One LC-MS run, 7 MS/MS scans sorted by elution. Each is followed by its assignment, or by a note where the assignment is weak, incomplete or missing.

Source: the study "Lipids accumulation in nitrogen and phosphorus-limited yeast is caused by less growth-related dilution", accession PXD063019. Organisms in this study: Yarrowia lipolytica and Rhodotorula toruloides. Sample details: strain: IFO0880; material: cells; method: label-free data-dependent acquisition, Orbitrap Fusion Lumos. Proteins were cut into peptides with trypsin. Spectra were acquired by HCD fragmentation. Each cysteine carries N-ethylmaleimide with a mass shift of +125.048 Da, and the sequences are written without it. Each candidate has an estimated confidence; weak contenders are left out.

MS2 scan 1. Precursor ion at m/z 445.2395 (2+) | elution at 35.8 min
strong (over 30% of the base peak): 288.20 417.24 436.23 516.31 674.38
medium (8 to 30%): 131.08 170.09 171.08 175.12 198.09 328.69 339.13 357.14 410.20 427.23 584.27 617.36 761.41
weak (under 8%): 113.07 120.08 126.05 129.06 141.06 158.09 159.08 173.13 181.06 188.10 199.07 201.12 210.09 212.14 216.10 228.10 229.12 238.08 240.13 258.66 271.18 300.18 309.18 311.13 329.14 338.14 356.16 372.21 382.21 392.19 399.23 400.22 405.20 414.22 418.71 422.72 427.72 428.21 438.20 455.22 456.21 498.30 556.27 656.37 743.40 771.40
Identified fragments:
  131.08 internal GT-CO
  141.06 internal GT-H2O
  158.09 y1-NH3
  159.08 internal GT
  173.13 internal TV-CO
  175.12 y1
  188.10 a2
  198.09 b2-H2O
  199.07 b2-NH3
  201.12 internal TV
  216.10 b2
  229.12 internal VE
  258.66 y4^2+
  271.18 y2-NH3
  288.20 y2
  300.18 y5-H2O^2+
  309.18 y5^2+
  328.69 y6-H2O^2+
  356.16 b4-H2O
  357.14 b4-NH3
  372.21 y7-H2O^2+
  399.23 y3-H2O
  400.22 y3-NH3
  417.24 y3
  436.23 precursor-H2O^2+
  455.22 b5-H2O
  456.21 b5-NH3
  498.30 y4-H2O
  516.31 y4
  584.27 b6-H2O
  617.36 y5
  656.37 y6-H2O
  674.38 y6
  743.40 y7-H2O
  761.41 y7
Putative peptide: QSGTVELR
Estimated confidence: 99%
Error: -2.3 ppm
Intensity explained: 79%
Bonds covered: 7 of 7
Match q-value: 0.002
Stretches of unproven order: none

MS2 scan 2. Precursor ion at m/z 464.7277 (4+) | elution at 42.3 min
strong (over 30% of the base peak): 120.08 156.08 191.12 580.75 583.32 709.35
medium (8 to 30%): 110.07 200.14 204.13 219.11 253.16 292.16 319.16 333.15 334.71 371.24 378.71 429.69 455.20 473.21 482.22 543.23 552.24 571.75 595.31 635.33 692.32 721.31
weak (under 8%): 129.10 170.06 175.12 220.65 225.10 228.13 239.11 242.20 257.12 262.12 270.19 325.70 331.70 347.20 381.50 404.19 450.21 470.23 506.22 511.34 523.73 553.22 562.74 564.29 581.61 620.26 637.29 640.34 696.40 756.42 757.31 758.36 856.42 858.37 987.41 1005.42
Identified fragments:
  110.07 immonium H
  120.08 immonium F
  156.08 y1
  225.10 internal SH
  228.13 internal LGG
  239.11 y2-H2O
  242.20 a2
  253.16 b2-NH3
  257.12 y2
  270.19 b2
  292.16 b5^2+
  371.24 b3
  404.19 y3
  429.69 y7^2+
  470.23 internal RTPD
  473.21 y8^2+
  523.73 y9^2+
  543.23 y10-H2O^2+
  552.24 y10^2+
  571.75 y11-H2O^2+
  580.75 y11^2+
  581.61 y16^3+
  583.32 b5
  620.26 y5
  637.29 y12^2+
  696.40 b6
  721.31 y6
  858.37 y7
Putative peptide: IRTPDLGGTSHTTDFTH
Estimated confidence: 99%
Error: -2.3 ppm
Intensity explained: 52%
Bonds covered: 14 of 16
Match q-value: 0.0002
Stretches of unproven order: P4-D5, T13-D14

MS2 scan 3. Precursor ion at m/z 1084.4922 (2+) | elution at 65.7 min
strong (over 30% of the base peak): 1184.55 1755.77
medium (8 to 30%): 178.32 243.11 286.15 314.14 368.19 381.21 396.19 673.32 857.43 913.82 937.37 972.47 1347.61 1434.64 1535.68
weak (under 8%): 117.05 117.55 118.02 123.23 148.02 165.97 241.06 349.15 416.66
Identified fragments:
  243.11 b3
  286.15 a4
  314.14 b4
  381.21 y3
  396.19 b5-NH3
  673.32 y5
  857.43 y7
  972.47 y8
  1184.55 y10
  1347.61 y11
  1434.64 y12
  1535.68 y13
  1755.77 y15
Putative peptide: GANAVGYTSYPDN[+0.9840]AIYEFSK
Estimated confidence: 98%
Error: -2.2 ppm
Intensity explained: 75%
Bonds covered: 11 of 19
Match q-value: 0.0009
Stretches of unproven order: G1-N3, G6-Y7, P11-D12, A14-I15, Y16-E17, F18-K20

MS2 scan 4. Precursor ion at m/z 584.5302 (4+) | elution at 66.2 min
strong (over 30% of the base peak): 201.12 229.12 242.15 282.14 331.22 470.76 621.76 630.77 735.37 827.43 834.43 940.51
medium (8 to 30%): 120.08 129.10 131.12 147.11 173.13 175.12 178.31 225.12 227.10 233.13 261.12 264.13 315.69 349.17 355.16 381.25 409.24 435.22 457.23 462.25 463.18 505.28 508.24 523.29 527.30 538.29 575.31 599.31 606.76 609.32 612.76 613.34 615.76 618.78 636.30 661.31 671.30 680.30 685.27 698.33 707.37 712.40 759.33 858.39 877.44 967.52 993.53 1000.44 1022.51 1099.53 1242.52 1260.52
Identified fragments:
  129.10 y1-H2O
  147.11 y1
  225.12 b2-NH3
  242.15 b2
  264.13 internal PPS-H2O
  282.14 internal PPS
  355.16 internal PEQ
  435.22 y4
  505.28 b5-H2O
  508.24 internal PPSPE
  523.29 b5
  621.76 y11-H2O^2+
  630.77 y11^2+
  636.30 internal PPSPEQ
  661.31 y6
  671.30 y12-H2O^2+
  680.30 y12^2+
  858.39 y15^2+
  877.44 b8
  1242.52 y11-H2O
  1260.52 y11
Putative peptide: IQPPSPEQVVPYSDLPESSNK plus an aluminium ion in place of three protons (+23.958 Da), site not determined
Estimated confidence: 90%

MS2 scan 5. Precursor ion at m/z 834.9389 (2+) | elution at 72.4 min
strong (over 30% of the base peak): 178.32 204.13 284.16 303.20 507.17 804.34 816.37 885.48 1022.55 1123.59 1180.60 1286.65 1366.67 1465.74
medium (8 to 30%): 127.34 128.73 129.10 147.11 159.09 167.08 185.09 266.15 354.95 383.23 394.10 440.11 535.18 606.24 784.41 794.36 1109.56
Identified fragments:
  129.10 y1-H2O
  147.11 y1
  159.09 immonium W
  167.08 b2-H2O
  185.09 b2
  204.13 y2
  266.15 b3-H2O
  284.16 b3
  303.20 y3
  383.23 b4
  885.48 y8
  1022.55 y9
  1109.56 b10
  1123.59 y10
  1180.60 b11
  1286.65 y11
  1366.67 b12
  1465.74 b13
Putative peptide: PSVVYTHPEVAWVGK
Estimated confidence: 99%
Error: -2.3 ppm
Intensity explained: 62%
Bonds covered: 11 of 14
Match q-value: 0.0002
Stretches of unproven order: P1-S2, P8-V10

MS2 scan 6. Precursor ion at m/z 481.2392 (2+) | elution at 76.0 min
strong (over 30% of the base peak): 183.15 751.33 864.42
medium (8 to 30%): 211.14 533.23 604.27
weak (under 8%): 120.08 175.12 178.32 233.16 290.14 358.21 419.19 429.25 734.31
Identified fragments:
  120.08 immonium F
  175.12 y1
  183.15 a2
  211.14 b2
  290.14 y2
  358.21 b3
  419.19 y3
  429.25 b4
  533.23 y4
  604.27 y5
  734.31 y6-NH3
  751.33 y6
  864.42 y7
Putative peptide: PLFANEDR
Estimated confidence: 99%
Error: -2.8 ppm
Intensity explained: 99%
Bonds covered: 7 of 7
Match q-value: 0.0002
Stretches of unproven order: none

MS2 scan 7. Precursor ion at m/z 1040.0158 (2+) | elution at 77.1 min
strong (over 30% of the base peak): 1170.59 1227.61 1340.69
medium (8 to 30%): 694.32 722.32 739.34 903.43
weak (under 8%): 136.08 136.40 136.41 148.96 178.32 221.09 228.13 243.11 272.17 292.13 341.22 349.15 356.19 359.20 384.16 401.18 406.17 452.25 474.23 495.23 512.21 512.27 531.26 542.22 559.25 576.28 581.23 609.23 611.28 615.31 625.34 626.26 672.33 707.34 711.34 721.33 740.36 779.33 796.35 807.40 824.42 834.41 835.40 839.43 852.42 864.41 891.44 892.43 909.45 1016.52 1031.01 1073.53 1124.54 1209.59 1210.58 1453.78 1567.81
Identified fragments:
  136.08 immonium Y
  221.09 b2
  228.13 internal NL
  243.11 internal QN
  272.17 y2
  292.13 internal YQ
  341.22 internal NLI
  349.15 internal GYQ
  356.19 internal QNL
  359.20 y3
  384.16 b3
  406.17 internal YQN
  495.23 y4-NH3
  512.21 b4
  609.23 b5-NH3
  625.34 y5
  626.26 b5
  711.34 a6
  721.33 b6-H2O
  722.32 b6-NH3
  739.34 b6
  740.36 y6
  824.42 a7
  834.41 b7-H2O
  835.40 b7-NH3
  839.43 y15-H2O^2+
  852.42 b7
  891.44 b8-H2O
  892.43 b8-NH3
  903.43 y7
  909.45 b8
  1016.52 y8
  1031.01 precursor-H2O^2+
  1073.53 y9
  1170.59 y10
  1209.59 y11-H2O
  1210.58 y11-NH3
  1227.61 y11
  1340.69 y12
  1453.78 y13
  1567.81 y14
Putative peptide: YGYQNLIGPGLYDIH[+15.9949]SPR
Estimated confidence: 75%